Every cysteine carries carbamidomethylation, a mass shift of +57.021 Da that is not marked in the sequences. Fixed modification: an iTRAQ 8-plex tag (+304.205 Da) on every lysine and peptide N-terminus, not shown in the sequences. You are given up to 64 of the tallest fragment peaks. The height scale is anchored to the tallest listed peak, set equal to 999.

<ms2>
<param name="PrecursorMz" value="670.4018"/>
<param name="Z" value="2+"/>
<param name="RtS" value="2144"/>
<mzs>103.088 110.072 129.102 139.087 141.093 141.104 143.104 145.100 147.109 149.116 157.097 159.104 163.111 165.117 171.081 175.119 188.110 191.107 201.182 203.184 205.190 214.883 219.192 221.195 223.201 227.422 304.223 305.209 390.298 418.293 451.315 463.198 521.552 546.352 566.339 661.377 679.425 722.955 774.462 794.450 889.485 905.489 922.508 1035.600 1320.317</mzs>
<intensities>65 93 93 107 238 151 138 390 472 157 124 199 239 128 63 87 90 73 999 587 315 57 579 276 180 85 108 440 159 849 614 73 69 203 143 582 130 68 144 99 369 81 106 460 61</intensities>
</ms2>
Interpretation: LEGGLDK - 80%; else GGELLDK - 5%
Neutral mass: 1338.789 Da
Fragment assignments, assuming the first: 305.209 cleaved tag; 390.298 a1; 418.293 b1; 451.315 y1; 566.339 y2; 661.377 b4; 679.425 y3; 774.462 b5; 889.485 b6; 905.489 y6-NH3; 922.508 y6

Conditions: The sample analysed here came from Capra hircus. Experimental condition: strain: Anhui white goat; material: ovary; itraq mix: prepubertal and pubertal ovaries. Protein cleavage by trypsin. Run on Q Exactive HF.